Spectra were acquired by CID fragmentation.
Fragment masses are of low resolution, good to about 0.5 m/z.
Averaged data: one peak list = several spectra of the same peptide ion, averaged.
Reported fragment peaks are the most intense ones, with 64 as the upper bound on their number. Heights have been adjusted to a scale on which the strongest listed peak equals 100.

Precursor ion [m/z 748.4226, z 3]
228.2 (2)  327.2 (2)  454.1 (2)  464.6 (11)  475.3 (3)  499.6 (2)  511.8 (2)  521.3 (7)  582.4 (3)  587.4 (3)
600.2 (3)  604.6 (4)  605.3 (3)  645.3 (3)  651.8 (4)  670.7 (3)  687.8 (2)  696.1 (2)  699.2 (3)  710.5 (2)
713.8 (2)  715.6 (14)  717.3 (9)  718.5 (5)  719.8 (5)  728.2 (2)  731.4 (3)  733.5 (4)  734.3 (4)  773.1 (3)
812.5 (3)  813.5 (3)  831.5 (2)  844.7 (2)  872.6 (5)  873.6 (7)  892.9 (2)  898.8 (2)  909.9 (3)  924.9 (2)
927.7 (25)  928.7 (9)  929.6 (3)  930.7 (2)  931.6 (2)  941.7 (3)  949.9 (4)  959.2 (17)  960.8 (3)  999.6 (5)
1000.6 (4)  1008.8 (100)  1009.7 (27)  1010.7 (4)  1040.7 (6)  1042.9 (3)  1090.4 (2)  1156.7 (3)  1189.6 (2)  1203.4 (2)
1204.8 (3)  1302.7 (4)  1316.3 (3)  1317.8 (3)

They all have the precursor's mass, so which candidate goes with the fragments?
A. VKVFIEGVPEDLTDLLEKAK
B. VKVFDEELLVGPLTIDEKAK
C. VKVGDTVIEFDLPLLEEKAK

Best fit: C
Matching b and y ions: 9 for A, 9 for B and 24 for C.

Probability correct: 0.99
Interpreted peaks:
ion	m/z
b2+	228.2
b3+	327.2
y8++	464.6
y4+	475.3
b6+	600.2
y11++	651.8
y19+++	715.6
y6+	717.3
y13++	773.1
y8+	927.7
y8+ 13C	928.7
y17++	959.2
y18++	1008.8
y9+	1040.7
y11+	1302.7